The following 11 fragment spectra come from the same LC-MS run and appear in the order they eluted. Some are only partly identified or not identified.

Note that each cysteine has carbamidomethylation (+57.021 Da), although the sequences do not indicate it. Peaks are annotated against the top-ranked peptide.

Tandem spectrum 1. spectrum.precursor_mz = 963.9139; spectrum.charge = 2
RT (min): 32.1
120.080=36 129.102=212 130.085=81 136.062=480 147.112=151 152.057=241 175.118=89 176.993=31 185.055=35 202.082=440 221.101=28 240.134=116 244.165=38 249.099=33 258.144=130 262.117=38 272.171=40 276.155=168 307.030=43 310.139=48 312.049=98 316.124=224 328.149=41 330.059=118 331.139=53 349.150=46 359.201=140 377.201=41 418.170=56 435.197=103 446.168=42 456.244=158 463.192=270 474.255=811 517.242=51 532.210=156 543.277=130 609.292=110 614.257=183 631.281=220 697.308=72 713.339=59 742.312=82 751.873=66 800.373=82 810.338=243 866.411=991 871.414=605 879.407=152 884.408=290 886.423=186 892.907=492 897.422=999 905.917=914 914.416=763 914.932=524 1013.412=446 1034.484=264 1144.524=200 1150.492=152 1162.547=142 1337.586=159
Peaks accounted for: 147.112 [y1] | 276.155 [y2] | 377.201 [y3] | 474.255 [y4] | 742.312 [y6] | 1013.412 [y9] | 1150.492 [y10] | 202.082 [b2] | 316.124 [b3] | 463.192 [b4] | 914.416 [b8] | 129.102 [y1-H2O] | 130.085 [y1-NH3] | 258.144 [y2-H2O] | 456.244 [y4-H2O] | 543.277 [y5-H3PO4] | 185.055 [b2-NH3] | 446.168 [b4-NH3] | 532.210 [b5-H2O] | 631.281 [b6-H2O] | 435.197 [a4] | 914.932 [precursor-H3PO4²⁺] | 310.139 [internal PTE-H2O] | 328.149 [internal PTE] | 331.139 [internal SNF-H2O] | 349.150 [internal SNF] | 120.080 [immonium F]
Possible sequences:
1. NSNFSVQHPSSTS(+79.97)PTEK | fairly confident, 90%
Calculated monoisotopic mass: 1925.8157 Da
Matched intensity: 41%
Neutral mass: 1925.813 Da

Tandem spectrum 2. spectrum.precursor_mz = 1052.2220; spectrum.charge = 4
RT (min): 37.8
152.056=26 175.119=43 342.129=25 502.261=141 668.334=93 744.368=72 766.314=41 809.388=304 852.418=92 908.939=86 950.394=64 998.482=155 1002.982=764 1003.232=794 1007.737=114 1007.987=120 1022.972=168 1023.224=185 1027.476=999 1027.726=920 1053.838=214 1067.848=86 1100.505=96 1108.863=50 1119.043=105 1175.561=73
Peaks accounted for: 175.119 [y1] | 502.261 [y4] | 766.314 [y6] | 950.394 [y8] | 809.388 [b7] | 744.368 [b13²⁺] | 908.939 [b16²⁺] | 1119.043 [b20²⁺] | 668.334 [y6-H3PO4] | 852.418 [y8-H3PO4] | 1027.726 [precursor-H3PO4⁴⁺]
Possible sequences:
1. SPRPQQDPARPQEPTMPPPETPSEGRQPS(+79.97)PSPS(+79.97)PTER | doubtful, 35%
2. SPRPQQDPARPQEPTMPPPET(+79.97)PSEGRQPSPSPS(+79.97)PTER | doubtful, 15%
3. SPRPQQDPARPQEPTMPPPETPS(+79.97)EGRQPSPSPS(+79.97)PTER | doubtful, 5%
Same sequence; the site is what is uncertain.
Neutral mass: 4204.859 Da

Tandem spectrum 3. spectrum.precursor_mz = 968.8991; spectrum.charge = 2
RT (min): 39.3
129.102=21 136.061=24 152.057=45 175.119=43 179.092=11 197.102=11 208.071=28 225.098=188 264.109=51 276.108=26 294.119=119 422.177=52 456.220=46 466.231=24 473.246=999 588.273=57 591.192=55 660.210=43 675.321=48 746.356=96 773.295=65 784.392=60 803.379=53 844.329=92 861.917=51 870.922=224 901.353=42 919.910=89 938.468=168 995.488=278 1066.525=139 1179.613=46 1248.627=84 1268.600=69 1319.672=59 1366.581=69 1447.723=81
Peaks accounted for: 175.119 [y1] | 473.246 [y4] | 588.273 [y5] | 784.392 [y7] | 938.468 [y9] | 995.488 [y10] | 1066.525 [y11] | 1179.613 [y12] | 225.098 [b2] | 591.192 [b5] | 456.220 [y4-NH3] | 1248.627 [y13-H3PO4] | 1319.672 [y14-H3PO4] | 1447.723 [y15-H3PO4] | 294.119 [b3-H3PO4] | 422.177 [b4-H3PO4] | 660.210 [b6-H3PO4] | 773.295 [b7-H3PO4] | 844.329 [b8-H3PO4] | 901.353 [b9-H3PO4] | 1366.581 [b14-H3PO4] | 197.102 [a2] | 919.910 [precursor-H3PO4²⁺] | 466.231 [internal PGPVD]
Possible sequences:
1. SHS(+79.97)QAS(+79.97)LAGPGPVDPSNR | confident, 99%
Calculated monoisotopic mass: 1935.7877 Da
Matched intensity: 80%
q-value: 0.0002
Neutral mass: 1935.784 Da

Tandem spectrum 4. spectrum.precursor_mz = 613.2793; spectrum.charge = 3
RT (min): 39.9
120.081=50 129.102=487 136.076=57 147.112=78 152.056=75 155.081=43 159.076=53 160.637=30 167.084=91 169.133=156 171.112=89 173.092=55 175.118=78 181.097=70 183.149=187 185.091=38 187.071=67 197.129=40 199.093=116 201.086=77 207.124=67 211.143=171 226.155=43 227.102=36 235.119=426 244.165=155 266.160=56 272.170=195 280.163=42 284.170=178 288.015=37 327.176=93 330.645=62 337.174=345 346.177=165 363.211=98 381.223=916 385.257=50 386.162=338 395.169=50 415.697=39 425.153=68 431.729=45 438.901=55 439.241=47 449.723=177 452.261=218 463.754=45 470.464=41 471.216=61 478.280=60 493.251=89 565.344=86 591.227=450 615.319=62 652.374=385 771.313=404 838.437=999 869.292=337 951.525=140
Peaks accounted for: 147.112 [y1] | 284.170 [y2] | 381.223 [y3] | 452.261 [y4] | 565.344 [y5] | 652.374 [y6] | 838.437 [y8] | 951.525 [y9] | 425.153 [b3] | 129.102 [y1-H2O] | 266.160 [y2-H2O] | 363.211 [y3-H2O] | 327.176 [b3-H3PO4] | 591.227 [b5-H3PO4] | 869.292 [b7-H2O] | 395.169 [b7-H3PO4²⁺] | 159.076 [internal GE-CO] | 171.112 [internal LG] | 187.071 [internal GE] | 207.124 [internal PH-CO] | 235.119 [internal PH]
Possible sequences:
1. TRS(+79.97)PS(+79.97)PTLGESLAPHK | fairly confident, 85%
2. T(+79.97)RSPS(+79.97)PTLGESLAPHK | doubtful, 15%
Same sequence; the site is what is uncertain.
Calculated monoisotopic mass: 1836.8172 Da
Matched intensity: 58%
Neutral mass: 1836.816 Da

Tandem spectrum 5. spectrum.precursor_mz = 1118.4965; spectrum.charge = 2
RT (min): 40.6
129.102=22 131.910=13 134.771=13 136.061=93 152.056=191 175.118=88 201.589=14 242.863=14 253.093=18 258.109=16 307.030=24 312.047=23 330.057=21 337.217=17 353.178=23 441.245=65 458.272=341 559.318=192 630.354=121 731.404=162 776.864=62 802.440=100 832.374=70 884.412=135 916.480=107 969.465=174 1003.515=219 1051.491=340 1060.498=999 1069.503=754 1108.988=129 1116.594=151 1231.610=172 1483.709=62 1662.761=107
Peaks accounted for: 175.118 [y1] | 458.272 [y4] | 559.318 [y5] | 630.354 [y6] | 731.404 [y7] | 802.440 [y8] | 916.480 [y9] | 1003.515 [y10] | 1116.594 [y11] | 1231.610 [y12] | 1483.709 [y14] | 258.109 [b3] | 441.245 [y4-NH3] | 776.864 [y15-H3PO4²⁺] | 884.412 [y17-H3PO4²⁺] | 969.465 [y19-H3PO4²⁺] | 353.178 [b4-H2O] | 1069.503 [precursor-H3PO4²⁺] | 253.093 [internal HD]
Possible sequences:
1. EAGLSQS(+79.97)HDDLSNATATPSVR | fairly confident, 85%
2. EAGLS(+79.97)QSHDDLSNATATPSVR | doubtful, 15%
Same sequence; the site is what is uncertain.
Calculated monoisotopic mass: 2234.9805 Da
Matched intensity: 59%
Neutral mass: 2234.978 Da

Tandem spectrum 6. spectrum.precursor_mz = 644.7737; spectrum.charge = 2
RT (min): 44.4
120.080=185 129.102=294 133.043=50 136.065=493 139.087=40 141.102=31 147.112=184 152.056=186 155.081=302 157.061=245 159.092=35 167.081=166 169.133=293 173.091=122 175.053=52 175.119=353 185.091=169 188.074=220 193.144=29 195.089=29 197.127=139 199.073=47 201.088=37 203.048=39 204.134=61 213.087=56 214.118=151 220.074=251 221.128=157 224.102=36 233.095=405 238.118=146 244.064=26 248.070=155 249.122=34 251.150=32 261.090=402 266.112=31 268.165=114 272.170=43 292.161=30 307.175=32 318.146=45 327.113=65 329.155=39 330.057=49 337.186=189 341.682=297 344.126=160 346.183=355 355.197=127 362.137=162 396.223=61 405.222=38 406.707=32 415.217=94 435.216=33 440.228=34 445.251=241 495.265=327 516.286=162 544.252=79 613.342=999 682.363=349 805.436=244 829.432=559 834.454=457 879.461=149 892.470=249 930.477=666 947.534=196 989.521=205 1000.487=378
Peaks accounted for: 175.119 [y1] | 346.183 [y3] | 445.251 [y4] | 516.286 [y5] | 613.342 [y6] | 307.175 [y6²⁺] | 261.090 [b2] | 362.137 [b3] | 329.155 [y3-NH3] | 682.363 [y7-H3PO4] | 341.682 [y7-H3PO4²⁺] | 829.432 [y8-H3PO4] | 415.217 [y8-H3PO4²⁺] | 930.477 [y9-H3PO4] | 344.126 [b3-H2O] | 233.095 [a2] | 221.128 [internal TF-CO] | 249.122 [internal TF] | 268.165 [internal PAV] | 120.080 [immonium F]
Possible sequences:
1. METFS(+79.97)PAVGNR | confident, 99%
Calculated monoisotopic mass: 1287.5319 Da
Matched intensity: 45%
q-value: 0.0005
Neutral mass: 1287.533 Da

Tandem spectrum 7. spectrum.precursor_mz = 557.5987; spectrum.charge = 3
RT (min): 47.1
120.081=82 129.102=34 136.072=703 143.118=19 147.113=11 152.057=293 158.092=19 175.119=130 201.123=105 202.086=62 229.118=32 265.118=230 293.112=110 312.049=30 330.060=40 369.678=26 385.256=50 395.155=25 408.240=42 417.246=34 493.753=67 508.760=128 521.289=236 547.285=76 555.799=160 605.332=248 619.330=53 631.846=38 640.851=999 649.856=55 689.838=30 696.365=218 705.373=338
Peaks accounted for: 175.119 [y1] | 417.246 [y3] | 408.240 [y6²⁺] | 521.289 [y8²⁺] | 689.838 [y11²⁺] | 293.112 [b2] | 158.092 [y1-NH3] | 555.799 [y9-H3PO4²⁺] | 605.332 [y10-H3PO4²⁺] | 640.851 [y11-H3PO4²⁺] | 705.373 [y12-H3PO4²⁺] | 265.118 [a2]
Possible sequences:
1. YEAVS(+79.97)PERLELER | confident, 99%
Calculated monoisotopic mass: 1669.7713 Da
Matched intensity: 55%
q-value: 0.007
Neutral mass: 1669.774 Da

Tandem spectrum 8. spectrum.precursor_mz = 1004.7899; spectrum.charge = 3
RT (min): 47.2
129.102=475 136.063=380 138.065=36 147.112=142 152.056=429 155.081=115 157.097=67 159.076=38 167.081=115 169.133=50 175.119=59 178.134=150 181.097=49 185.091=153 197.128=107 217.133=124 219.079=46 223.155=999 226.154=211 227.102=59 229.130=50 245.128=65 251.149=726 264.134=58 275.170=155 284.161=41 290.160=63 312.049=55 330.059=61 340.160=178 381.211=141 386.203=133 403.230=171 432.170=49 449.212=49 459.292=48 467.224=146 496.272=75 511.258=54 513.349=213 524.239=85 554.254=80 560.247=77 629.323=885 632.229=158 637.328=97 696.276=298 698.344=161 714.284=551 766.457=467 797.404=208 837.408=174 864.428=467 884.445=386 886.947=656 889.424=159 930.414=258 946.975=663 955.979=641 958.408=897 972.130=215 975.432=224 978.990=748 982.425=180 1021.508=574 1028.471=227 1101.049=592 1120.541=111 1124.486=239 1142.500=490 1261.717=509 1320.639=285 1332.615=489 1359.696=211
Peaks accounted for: 147.112 [y1] | 275.170 [y3] | 403.230 [y4] | 629.323 [y6] | 982.425 [y9] | 560.247 [y10²⁺] | 251.149 [b2] | 467.224 [b4] | 554.254 [b5] | 714.284 [b6] | 958.408 [b8] | 1142.500 [b10] | 129.102 [y1-H2O] | 386.203 [y4-NH3] | 698.344 [y7-H3PO4] | 797.404 [y8-H3PO4] | 884.445 [y9-H3PO4] | 1021.508 [y10-H3PO4] | 511.258 [y10-H3PO4²⁺] | 1320.639 [y13-H3PO4] | 886.947 [y18-H3PO4²⁺] | 978.990 [y20-H3PO4²⁺] | 1101.049 [y22-H3PO4²⁺] | 1332.615 [y26-H3PO4²⁺] | 449.212 [b4-H2O] | 696.276 [b6-H2O] | 1124.486 [b10-H2O] | 223.155 [a2] | 930.414 [a8] | 972.130 [precursor-H3PO4³⁺] | 155.081 [internal PG] | 157.097 [internal PS-CO] | 167.081 [internal PS-H2O] | 185.091 [internal PS] | 217.133 [internal PF-CO] | 227.102 [internal PE] | 245.128 [internal PF] | 340.160 [internal PGGQ]
Possible sequences:
1. HISESCPFPSPGGQLAEVHSVS(+79.97)PEQGAK | confident, 98%
Calculated monoisotopic mass: 3011.3485 Da
Matched intensity: 65%
Neutral mass: 3011.348 Da

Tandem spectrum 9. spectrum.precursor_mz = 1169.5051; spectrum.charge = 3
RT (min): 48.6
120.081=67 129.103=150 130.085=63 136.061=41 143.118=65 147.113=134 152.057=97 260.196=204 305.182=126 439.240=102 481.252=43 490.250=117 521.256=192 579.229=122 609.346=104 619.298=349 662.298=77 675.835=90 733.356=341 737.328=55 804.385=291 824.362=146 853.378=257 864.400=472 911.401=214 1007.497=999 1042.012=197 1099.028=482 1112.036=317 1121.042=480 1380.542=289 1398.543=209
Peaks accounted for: 147.113 [y1] | 305.182 [y3] | 521.256 [y5] | 737.328 [y7] | 824.362 [y8] | 911.401 [y9] | 609.346 [b6] | 129.103 [y1-H2O] | 130.085 [y1-NH3] | 1398.543 [y14-H3PO4] | 143.118 [a2] | 120.081 [immonium F]
Possible sequences:
1. VAPGQRPAQGATGTDLDFDLSS(+79.97)DSESSSESEGTK | doubtful, 20%
2. VAPGQRPAQGATGTDLDFDLSSDS(+79.97)ESSSESEGTK | doubtful, 15%
3. VAPGQRPAQGATGTDLDFDLS(+79.97)SDSESSSESEGTK | doubtful, 15%
Same sequence; the site is what is uncertain.
Neutral mass: 3505.493 Da

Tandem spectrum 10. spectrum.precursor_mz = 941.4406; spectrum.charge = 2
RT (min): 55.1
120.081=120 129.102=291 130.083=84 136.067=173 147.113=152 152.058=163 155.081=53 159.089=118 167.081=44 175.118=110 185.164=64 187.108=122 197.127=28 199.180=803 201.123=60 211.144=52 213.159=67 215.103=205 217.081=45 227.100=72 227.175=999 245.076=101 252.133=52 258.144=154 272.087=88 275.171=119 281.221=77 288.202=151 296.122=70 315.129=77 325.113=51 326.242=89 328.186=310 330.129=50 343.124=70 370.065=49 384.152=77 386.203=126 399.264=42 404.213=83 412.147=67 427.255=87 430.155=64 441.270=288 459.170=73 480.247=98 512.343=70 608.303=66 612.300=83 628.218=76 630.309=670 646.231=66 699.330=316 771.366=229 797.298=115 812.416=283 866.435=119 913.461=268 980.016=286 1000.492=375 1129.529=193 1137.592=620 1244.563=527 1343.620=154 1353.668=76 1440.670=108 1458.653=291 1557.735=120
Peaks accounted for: 147.113 [y1] | 275.171 [y2] | 404.213 [y3] | 630.309 [y5] | 227.175 [b2] | 326.242 [b3] | 441.270 [b4] | 129.102 [y1-H2O] | 258.144 [y2-NH3] | 386.203 [y3-H2O] | 612.300 [y5-H2O] | 699.330 [y6-H3PO4] | 812.416 [y7-H3PO4] | 913.461 [y8-H3PO4] | 1000.492 [y9-H3PO4] | 1129.529 [y10-H3PO4] | 1244.563 [y11-H3PO4] | 1343.620 [y12-H3PO4] | 1458.653 [y13-H3PO4] | 1557.735 [y14-H3PO4] | 199.180 [a2] | 185.164 [internal LV-CO] | 187.108 [internal VD-CO] | 213.159 [internal LV] | 215.103 [internal VD] | 217.081 [internal ES] | 227.100 [internal PE] | 245.076 [internal DE] | 328.186 [internal LVD] | 330.129 [internal DVD] | 427.255 [internal LVDV] | 459.170 [internal DVDE]
Possible sequences:
1. LLVDVDESTLS(+79.97)PEEQK | confident, 99%
Calculated monoisotopic mass: 1880.8656 Da
Matched intensity: 66%
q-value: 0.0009
Neutral mass: 1880.867 Da

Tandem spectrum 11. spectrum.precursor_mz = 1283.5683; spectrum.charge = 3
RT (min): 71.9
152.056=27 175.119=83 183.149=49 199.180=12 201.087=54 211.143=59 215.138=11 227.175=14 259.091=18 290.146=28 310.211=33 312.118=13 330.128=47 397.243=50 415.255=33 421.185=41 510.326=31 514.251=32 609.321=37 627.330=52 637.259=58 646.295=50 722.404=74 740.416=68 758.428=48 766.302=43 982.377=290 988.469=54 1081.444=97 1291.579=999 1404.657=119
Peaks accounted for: 175.119 [y1] | 290.146 [y2] | 421.185 [y3] | 637.259 [y5] | 766.302 [y6] | 982.377 [y8] | 1081.444 [y9] | 1291.579 [y11] | 646.295 [y11²⁺] | 1404.657 [y12] | 227.175 [b2] | 415.255 [b4] | 758.428 [b7] | 397.243 [b4-H2O] | 510.326 [b5-H2O] | 740.416 [b7-H2O] | 199.180 [a2] | 183.149 [internal LP-CO] | 201.087 [internal AE] | 211.143 [internal LP] | 215.138 [internal TI] | 259.091 [internal EE] | 310.211 [internal PLV] | 312.118 [internal AEE-H2O] | 330.128 [internal AEE]
Possible sequences:
1. LLSTITEPTS(+79.97)GGSCDASLAEEASSLPLVSEESEMDR | doubtful, 20%
2. LLSTITEPTSGGS(+79.97)CDASLAEEASSLPLVSEESEMDR | doubtful, 15%
3. LLSTITEPTSGGSCDAS(+79.97)LAEEASSLPLVSEESEMDR | doubtful, 15%
4. LLSTITEPTSGGSCDASLAEEAS(+79.97)SLPLVSEESEMDR | doubtful, 15%
Same sequence; the site is what is uncertain.
Neutral mass: 3847.683 Da

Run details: Organism(s): Homo sapiens. The protein sample was treated with trypsin for digestion. The instrument used was Q Exactive Plus.